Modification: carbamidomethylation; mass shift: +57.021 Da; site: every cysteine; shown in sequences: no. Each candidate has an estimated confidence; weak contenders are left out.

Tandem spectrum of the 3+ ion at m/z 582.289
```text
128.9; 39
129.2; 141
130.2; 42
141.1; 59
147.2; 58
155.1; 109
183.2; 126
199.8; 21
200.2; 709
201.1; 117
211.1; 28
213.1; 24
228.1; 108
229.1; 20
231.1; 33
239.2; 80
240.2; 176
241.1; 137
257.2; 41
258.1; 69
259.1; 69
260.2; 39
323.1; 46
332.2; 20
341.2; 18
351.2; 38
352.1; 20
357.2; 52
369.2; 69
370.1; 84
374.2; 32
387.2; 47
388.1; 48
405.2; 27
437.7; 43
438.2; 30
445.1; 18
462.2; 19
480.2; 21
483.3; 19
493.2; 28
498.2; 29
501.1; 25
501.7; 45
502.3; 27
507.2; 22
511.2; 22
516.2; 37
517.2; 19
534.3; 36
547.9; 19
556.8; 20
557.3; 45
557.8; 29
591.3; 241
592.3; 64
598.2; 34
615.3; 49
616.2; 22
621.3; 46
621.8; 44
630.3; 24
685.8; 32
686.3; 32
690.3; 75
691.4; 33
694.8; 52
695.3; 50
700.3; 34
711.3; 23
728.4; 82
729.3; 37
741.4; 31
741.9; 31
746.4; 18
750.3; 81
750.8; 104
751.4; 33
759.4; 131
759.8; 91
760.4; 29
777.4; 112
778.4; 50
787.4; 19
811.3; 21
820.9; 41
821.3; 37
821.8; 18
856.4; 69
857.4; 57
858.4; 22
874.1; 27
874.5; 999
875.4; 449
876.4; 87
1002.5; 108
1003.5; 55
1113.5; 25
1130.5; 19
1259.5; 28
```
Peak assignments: 147.2: y1, 200.2: a2, 211.1: b2-NH3, 228.1: b2, 374.2: y3, 437.7: y8²⁺, 501.7: y9²⁺, 516.2: y4-H2O, 534.3: y4, 591.3: y5, 592.3: y5 isotope, 598.2: b5-NH3, 615.3: b5, 616.2: b5 isotope, 630.3: y11²⁺, 690.3: y6, 691.4: y6 isotope, 694.8: y12²⁺, 750.3: y13-H2O²⁺, 759.8: y13²⁺, 777.4: y7, 778.4: y7 isotope, 856.4: y8-H2O, 874.5: y8, 875.4: y8 isotope, 1002.5: y9, 1003.5: y9 isotope, 1130.5: y10
Candidate: NIEEEQKPSVGCNIK [confident]
PTMs: only the fixed ones
Chemical formula: C72H121N21O27S
Share of listed intensity explained: 53%
From protein: Redoxin (Tery_3842, Q10XZ0)
Position in protein: 168-182
Measured neutral mass: 1743.845 Da

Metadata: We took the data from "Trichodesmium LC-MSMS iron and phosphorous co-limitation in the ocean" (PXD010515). Derived from Trichodesmium erythraeum IMS101. Sample details: strain: IMS101. The peptides result from digestion with trypsin. The experiment used Orbitrap Fusion as its mass spectrometer. Fragment masses are of low resolution, good to about 0.5 m/z.